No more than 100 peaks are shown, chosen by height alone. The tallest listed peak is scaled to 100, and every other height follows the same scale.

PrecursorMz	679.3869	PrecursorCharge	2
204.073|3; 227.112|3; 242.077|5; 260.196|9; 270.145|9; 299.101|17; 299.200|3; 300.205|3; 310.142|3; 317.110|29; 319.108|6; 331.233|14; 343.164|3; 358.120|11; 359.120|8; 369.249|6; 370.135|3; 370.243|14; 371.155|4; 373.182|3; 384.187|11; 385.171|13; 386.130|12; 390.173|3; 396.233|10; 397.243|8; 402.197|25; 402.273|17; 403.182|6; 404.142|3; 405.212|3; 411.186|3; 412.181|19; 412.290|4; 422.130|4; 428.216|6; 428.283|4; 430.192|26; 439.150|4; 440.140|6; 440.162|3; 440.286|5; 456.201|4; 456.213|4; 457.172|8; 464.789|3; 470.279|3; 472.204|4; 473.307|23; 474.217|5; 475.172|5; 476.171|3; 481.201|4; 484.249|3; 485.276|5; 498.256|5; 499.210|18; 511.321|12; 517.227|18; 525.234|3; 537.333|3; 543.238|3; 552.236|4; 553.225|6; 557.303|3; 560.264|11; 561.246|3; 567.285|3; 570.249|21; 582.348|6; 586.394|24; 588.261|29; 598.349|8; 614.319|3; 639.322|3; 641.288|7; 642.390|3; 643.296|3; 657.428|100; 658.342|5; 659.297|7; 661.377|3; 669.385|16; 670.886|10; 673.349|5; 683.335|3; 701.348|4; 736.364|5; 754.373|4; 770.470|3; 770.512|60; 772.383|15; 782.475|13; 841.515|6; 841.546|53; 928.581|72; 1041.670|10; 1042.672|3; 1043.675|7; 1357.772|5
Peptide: GGSDLSAIAIAAALK - 0.99
PTMs: none | Elemental formula: C59H104N16O20 | Mass error: -1.5 ppm | Cleavages seen: 10 of 14 | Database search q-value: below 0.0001 | Organism: Akkermansia muciniphila | Measured neutral mass: 1356.759 Da | Order taken from the database: G1-D4, L14-K15
Assigned peaks: {"260.20": "y(2)", "331.23": "y(3)", "402.27": "y(4)", "473.31": "y(5)", "586.39": "y(6)", "657.43": "y(7)", "770.51": "y(8)", "841.55": "y(9)", "928.58": "y(10)", "464.79": "y(10) 2+", "1041.67": "y(11)", "317.11": "b(4)", "430.19": "b(5)", "517.23": "b(6)", "588.26": "b(7)", "701.35": "b(8)", "772.38": "b(9)", "299.10": "b(4)-H2O", "412.18": "b(5)-H2O", "499.21": "b(6)-H2O", "570.25": "b(7)-H2O", "683.34": "b(8)-H2O", "754.37": "b(9)-H2O", "402.20": "a(5)", "560.26": "a(7)", "673.35": "a(8)", "1357.77": "precursor", "369.25": "int AIAI", "403.18": "int SDLS", "1042.67": "y(11) 13C"}

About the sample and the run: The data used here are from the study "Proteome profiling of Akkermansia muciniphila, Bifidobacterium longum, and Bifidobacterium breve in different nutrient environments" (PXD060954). This one is from Akkermansia muciniphila ATCC BAA-835. Digestion of the proteins employed trypsin. Instrument: timsTOF Pro.